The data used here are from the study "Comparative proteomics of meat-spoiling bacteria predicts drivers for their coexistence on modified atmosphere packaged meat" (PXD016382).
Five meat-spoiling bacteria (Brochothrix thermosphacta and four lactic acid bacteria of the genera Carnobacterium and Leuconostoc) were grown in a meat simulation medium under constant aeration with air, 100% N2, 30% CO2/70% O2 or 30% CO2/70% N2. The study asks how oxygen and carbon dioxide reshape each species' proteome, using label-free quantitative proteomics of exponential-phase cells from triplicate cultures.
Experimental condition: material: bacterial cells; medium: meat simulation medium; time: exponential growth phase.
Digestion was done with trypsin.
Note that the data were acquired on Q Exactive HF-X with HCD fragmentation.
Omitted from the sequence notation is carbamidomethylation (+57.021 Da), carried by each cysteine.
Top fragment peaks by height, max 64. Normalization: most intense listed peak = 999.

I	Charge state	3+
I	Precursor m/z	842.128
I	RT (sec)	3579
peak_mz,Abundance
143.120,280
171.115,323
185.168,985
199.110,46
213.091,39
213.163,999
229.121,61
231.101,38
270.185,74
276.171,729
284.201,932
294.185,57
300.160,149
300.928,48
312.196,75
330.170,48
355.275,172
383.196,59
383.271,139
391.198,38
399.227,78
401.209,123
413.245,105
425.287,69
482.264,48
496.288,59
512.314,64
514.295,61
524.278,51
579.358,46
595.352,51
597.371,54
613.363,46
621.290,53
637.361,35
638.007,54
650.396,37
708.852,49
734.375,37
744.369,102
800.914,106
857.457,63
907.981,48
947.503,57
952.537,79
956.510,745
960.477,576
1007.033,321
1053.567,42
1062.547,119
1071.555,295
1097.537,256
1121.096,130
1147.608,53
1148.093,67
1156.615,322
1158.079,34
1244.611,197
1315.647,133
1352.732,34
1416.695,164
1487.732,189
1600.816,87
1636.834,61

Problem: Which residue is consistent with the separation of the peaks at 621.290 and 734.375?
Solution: Gap of 113.085 observed, consistent with residue mass 113.084 for leucine or isoleucine (L/I).

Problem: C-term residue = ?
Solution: R = arginine.

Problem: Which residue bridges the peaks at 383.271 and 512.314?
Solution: Gap 129.043: glutamate (E), residue mass 129.043.

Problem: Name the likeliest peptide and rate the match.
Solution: IVAVETPTLLATAFHPELTEDTR
Confidence in the match: 0.99

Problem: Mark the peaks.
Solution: int. VA-CO at 143.120, int. VA at 171.115, a2 at 185.168, int. TP at 199.110, int. ET-H2O at 213.091, b2 at 213.163, int. VE at 229.121, int. ET at 231.101, int. VAV at 270.185, y2 at 276.171, b3 at 284.201, int. PTL-H2O at 294.185, int. AVE at 300.160, int. PTL at 312.196, int. VET at 330.170, a4 at 355.275, b4 at 383.271, y3 at 391.198, int. VAVE at 399.227, int. AVET at 401.209, int. TPTL at 413.245, b5 at 512.314, b6-H2O at 595.352, int. PTLLAT at 597.371, b6 at 613.363, y5 at 621.290, y12(2+) at 708.852, y6 at 734.375, y13(2+) at 744.369, y14(2+) at 800.914, y15(2+) at 857.457, y16(2+) at 907.981, y17-H2O(2+) at 947.503, b18(2+) at 952.537, y17(2+) at 956.510, y8 at 960.477, y18(2+) at 1007.033, y19-H2O(2+) at 1062.547, y19(2+) at 1071.555, y9 at 1097.537, y20(2+) at 1121.096, y21-H2O(2+) at 1147.608, y21-NH3(2+) at 1148.093, y21(2+) at 1156.615, y10 at 1244.611, y11 at 1315.647, y12 at 1416.695, y13 at 1487.732, y14 at 1600.816

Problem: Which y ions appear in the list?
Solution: y2, y3, y5, y6, y8, y9, y10, y11, y12, y13, y14, y15, y16, y17, y18, y19, y20 and y21.

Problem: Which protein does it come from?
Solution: glutaminase (pdxT, A0A1D2L149, Brochothrix thermosphacta), residues 152 to 174.

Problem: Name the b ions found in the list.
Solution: b2, b3, b4, b5, b6 and b18.

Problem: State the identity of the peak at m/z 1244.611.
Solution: The peak at m/z 1244.611 belongs to y10, i.e. the last 10 residues (FHPELTEDTR), charge 1+.